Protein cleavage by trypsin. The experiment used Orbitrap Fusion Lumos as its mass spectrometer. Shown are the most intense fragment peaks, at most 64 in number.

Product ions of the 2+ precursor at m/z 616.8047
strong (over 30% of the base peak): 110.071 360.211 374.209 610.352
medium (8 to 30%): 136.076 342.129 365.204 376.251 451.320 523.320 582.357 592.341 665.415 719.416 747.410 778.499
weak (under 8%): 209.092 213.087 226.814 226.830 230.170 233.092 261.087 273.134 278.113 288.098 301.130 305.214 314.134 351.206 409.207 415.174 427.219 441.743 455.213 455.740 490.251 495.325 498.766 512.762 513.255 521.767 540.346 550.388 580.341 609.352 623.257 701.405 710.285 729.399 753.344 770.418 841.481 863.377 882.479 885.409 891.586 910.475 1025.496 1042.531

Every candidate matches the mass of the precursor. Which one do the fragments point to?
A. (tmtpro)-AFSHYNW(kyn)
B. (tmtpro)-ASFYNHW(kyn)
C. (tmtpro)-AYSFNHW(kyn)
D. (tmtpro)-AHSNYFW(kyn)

Option A, (tmtpro)-AFSHYNW(kyn).

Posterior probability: 0.90
Interpreted peaks: immonium H 110.071, immonium Y 136.076, y1 209.092, int HY-CO 273.134, int YN 278.113, int HY 301.130, cleaved tag 305.214, b4-H2O 2+ 365.204, b4 2+ 374.209, b1 376.251, int HYN 415.174, b5 2+ 455.740, a2 495.325, b6 2+ 512.762, b2 523.320, a3 582.357, b3-H2O 592.341, b3 610.352, y4 623.257, y5 710.285, a4 719.416, b4-H2O 729.399, b4 747.410, a5 882.479, b5 910.475